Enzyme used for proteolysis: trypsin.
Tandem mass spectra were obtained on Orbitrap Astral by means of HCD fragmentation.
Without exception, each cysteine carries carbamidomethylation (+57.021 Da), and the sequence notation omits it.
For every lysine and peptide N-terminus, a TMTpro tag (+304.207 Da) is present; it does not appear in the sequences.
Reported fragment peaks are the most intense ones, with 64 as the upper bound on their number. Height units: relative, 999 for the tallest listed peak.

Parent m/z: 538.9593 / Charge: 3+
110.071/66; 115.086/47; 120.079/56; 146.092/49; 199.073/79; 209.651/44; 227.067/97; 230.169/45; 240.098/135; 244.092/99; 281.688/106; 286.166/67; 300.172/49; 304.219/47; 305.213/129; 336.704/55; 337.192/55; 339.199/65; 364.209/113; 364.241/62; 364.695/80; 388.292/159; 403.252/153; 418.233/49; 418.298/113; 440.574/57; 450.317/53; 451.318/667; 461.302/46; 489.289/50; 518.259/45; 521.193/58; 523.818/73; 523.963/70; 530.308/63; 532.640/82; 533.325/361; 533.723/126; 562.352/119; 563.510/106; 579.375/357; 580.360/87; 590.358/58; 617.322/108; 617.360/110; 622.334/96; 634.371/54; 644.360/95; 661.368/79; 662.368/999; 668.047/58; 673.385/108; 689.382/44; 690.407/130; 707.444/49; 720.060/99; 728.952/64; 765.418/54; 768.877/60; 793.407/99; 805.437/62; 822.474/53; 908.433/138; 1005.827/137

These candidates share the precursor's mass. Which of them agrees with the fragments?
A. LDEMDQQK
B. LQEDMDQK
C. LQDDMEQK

LDEMDQQK (A).

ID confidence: 99%
Ion assignments: y1 (451.32), y2 (579.38), y3 (707.44), b1 (418.30), b2 (533.33), b3 (662.37), b4 (793.41), b5 (908.43), y2-17 (562.35), y3-17 (690.41), y4-17 (805.44), b3-18 (644.36), a3 (634.37), a4 (765.42), internal DQ (244.09), intact tag (305.21)